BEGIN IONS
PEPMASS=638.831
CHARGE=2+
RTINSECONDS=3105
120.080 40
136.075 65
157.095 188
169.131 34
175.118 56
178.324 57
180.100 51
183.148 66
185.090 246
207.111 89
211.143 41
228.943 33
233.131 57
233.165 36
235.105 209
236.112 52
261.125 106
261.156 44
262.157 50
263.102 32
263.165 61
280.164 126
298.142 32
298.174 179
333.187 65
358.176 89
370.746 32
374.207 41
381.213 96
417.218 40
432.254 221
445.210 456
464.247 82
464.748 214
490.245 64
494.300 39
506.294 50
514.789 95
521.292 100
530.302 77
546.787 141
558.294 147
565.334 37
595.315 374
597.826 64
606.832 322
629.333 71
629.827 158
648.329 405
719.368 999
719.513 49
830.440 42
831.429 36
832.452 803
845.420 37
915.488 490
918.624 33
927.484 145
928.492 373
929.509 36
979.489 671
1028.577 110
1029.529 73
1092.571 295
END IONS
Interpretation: SPIM[+15.9949]IATDVASR
Assignment confidence: 99%
Chemical formula: C53H93N15O19S
Calculated monoisotopic mass: 1275.6493 Da
Share of listed intensity explained: 76%
Bond coverage: 9 of 11
Assigned peaks: a2 (157.10); y1 (175.12); int(PI-CO) (183.15); b2 (185.09); int(PI) (211.14); int(IM[+15.9949]-CO) (233.13); int(IM[+15.9949]) (261.13); b3-H2O (280.16); b3 (298.17); y3 (333.19); int(PIM[+15.9949]) (358.18); int(IM[+15.9949]I) (374.21); b4-CH4SO (381.21); a4 (417.22); y4 (432.25); b4 (445.21); y9 2+ (490.25); y10-CH4SO 2+ (514.79); a5 (530.30); y10 2+ (546.79); b5 (558.29); b6-CH4SO (565.33); y11 2+ (595.32); p-CH4SO 2+ (606.83); b6 (629.33); p-H2O 2+ (629.83); y6 (648.33); y7 (719.37); y8 (832.45); y9-CH4SO (915.49); y9 (979.49); y10-CH4SO (1028.58); y10 (1092.57)

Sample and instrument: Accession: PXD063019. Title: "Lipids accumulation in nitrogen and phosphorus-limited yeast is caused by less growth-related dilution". Species listed for the study: Yarrowia lipolytica and Rhodotorula toruloides. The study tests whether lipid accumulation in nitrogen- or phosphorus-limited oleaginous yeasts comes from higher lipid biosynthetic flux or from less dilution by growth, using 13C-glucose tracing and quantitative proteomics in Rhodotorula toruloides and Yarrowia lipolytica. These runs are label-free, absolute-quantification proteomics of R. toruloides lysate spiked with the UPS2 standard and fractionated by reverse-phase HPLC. Sample conditions: strain: IFO0880; material: cells; method: label-free data-dependent acquisition, Orbitrap Fusion Lumos. Digestion: trypsin. Fragmented by HCD.